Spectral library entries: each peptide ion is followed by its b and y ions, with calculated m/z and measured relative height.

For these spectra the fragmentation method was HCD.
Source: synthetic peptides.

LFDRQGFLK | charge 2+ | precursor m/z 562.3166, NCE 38
147.11/1000 <y1>;
260.20/320 <y2>;
261.16/60 <b2>;
407.27/50 <y3>;
489.26/70 <b8++>;
505.77/90 <y8++>;
532.29/130 <b4>;
660.35/40 <b5>;
717.37/430 <b6>;
748.45/120 <y6>;
863.47/300 <y7>;
864.44/900 <b7>;
977.52/170 <b8>;
1010.54/280 <y8>

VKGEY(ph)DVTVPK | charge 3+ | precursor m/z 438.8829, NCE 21
147.11/40 <y1>;
222.64/120 <y4++>;
228.17/30 <b2>;
244.17/720 <y2>;
272.18/80 <y5++>;
329.14/50 <b5++>;
343.23/260 <y3>;
386.65/280 <b6++>;
414.23/60 <b4>;
436.18/70 <b7++>;
444.28/1000 <y4>;
486.71/110 <b8++>;
543.35/110 <y5>;
544.24/70 <y9++>;
608.29/230 <y10++>;
657.26/70 <b5>;
658.38/60 <y6>;
772.29/920 <b6>;
871.36/190 <b7>;
901.41/10 <y7>;
972.41/70 <b8>

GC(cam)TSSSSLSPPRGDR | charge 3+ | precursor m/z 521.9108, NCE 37
175.12/460 <y1>;
218.06/270 <b2>;
319.11/20 <b3>;
347.17/30 <y3>;
349.19/200 <y6++>;
392.71/240 <y7++>;
449.25/140 <y8++>;
492.76/400 <y9++>;
536.28/530 <y10++>;
579.80/630 <y11++>;
623.31/950 <y12++>;
673.84/1000 <y13++>;
697.37/70 <y6>;
784.41/70 <y7>

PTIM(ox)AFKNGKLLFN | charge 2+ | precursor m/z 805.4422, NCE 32
133.06/160 <y1>;
199.11/200 <b2>;
280.13/130 <y2>;
312.19/70 <b3>;
459.23/120 <b4>;
530.26/70 <b5>;
552.80/70 <b10++>;
609.34/150 <b11++>;
665.88/200 <b12++>;
706.39/60 <y12++>;
739.42/140 <b13++>;
805.46/1000 <y7>;
1080.62/90 <y9>;
1151.66/60 <y10>

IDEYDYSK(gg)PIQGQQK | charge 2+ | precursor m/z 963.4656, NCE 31
147.11/20 <y1>;
229.12/160 <b2>;
275.17/50 <y2>;
358.16/210 <b3>;
403.23/20 <y3>;
460.25/210 <y4>;
520.80/20 <y8++>;
521.22/30 <b4>;
564.31/20 <y9++>;
588.31/150 <y5>;
636.25/110 <b5>;
645.84/10 <y10++>;
701.39/40 <y6>;
703.36/30 <y11++>;
784.89/30 <y12++>;
798.45/1000 <y7>;
799.31/30 <b6>;
849.41/30 <y13++>;
886.35/20 <b7>;
906.92/50 <y14++>;
1040.58/160 <y8>;
1127.62/240 <y9>;
1128.48/30 <b8>;
1290.68/110 <y10>;
1405.71/100 <y11>;
1466.68/10 <b11>;
1568.77/10 <y12>

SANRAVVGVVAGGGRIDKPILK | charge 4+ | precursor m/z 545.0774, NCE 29
147.11/100 <y1>;
159.08/30 <b2>;
250.63/10 <b5++>;
260.20/170 <y2>;
300.17/50 <b6++>;
349.70/20 <b7++>;
378.21/150 <b8++>;
408.92/40 <y12+++>;
427.75/160 <b9++>;
441.94/80 <y13+++>;
470.33/30 <y4>;
477.28/60 <b10++>;
500.26/50 <b5>;
512.80/20 <b11++>;
527.29/20 <b17+++>;
541.31/30 <b12++>;
548.85/50 <y10++>;
577.36/690 <y11++>;
598.33/10 <b14++>;
599.33/240 <b6>;
612.87/1000 <y12++>;
662.41/580 <y13++>;
673.74/40 <y20+++>;
698.39/110 <b7>;
711.94/60 <y14++>;
740.45/300 <y15++>;
755.42/320 <b8>;
789.99/80 <y16++>;
854.48/290 <b9>;
953.55/20 <b10>

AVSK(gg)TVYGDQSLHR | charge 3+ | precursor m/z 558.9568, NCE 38
156.59/20 <y2++>;
171.11/310 <b2>;
175.12/400 <y1>;
256.65/40 <y4++>;
258.14/50 <b3>;
312.18/380 <y2>;
320.68/20 <y5++>;
378.19/40 <y6++>;
406.70/90 <y7++>;
425.26/210 <y3>;
432.23/40 <b7++>;
488.24/180 <y8++>;
512.29/560 <y4>;
537.77/30 <y9++>;
588.29/40 <y10++>;
601.33/40 <b5>;
640.35/550 <y5>;
752.88/40 <y12++>;
755.38/210 <y6>;
812.40/920 <y7>;
975.46/1000 <y8>;
1074.53/330 <y9>;
1175.58/570 <y10>

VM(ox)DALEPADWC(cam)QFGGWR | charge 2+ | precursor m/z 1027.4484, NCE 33
175.12/60 <y1>;
247.11/110 <b2>;
361.20/20 <y2>;
362.14/260 <b3>;
418.22/10 <y3>;
433.18/290 <b4>;
475.24/110 <y4>;
546.26/90 <b5>;
622.31/70 <y5>;
675.30/60 <b6>;
690.30/70 <y11++>;
750.37/40 <y6>;
910.40/110 <y7>;
1096.48/300 <y8>;
1211.51/90 <y9>;
1282.54/50 <y10>;
1379.59/1000 <y11>;
1508.64/180 <y12>;
1621.72/50 <y13>

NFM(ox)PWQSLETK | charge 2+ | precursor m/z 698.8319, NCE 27
147.11/40 <y1>;
248.16/80 <y2>;
262.12/170 <b2>;
377.20/30 <y3>;
409.15/230 <b3>;
494.76/160 <y8++>;
568.28/160 <y9++>;
577.32/80 <y5>;
705.38/80 <y6>;
891.46/60 <y7>;
988.51/1000 <y8>;
1135.55/150 <y9>

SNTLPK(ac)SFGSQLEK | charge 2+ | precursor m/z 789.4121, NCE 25
147.11/10 <y1>;
202.08/70 <b2>;
276.16/20 <y2>;
303.13/280 <b3>;
389.24/10 <y3>;
416.21/80 <b4>;
581.81/620 <y10++>;
604.33/10 <y5>;
638.35/110 <y11++>;
661.35/50 <y6>;
683.37/10 <b6>;
688.87/10 <y12++>;
808.42/40 <y7>;
895.45/100 <y8>;
1065.56/30 <y9>;
1162.61/1000 <y10>;
1275.69/40 <y11>;
1376.74/20 <y12>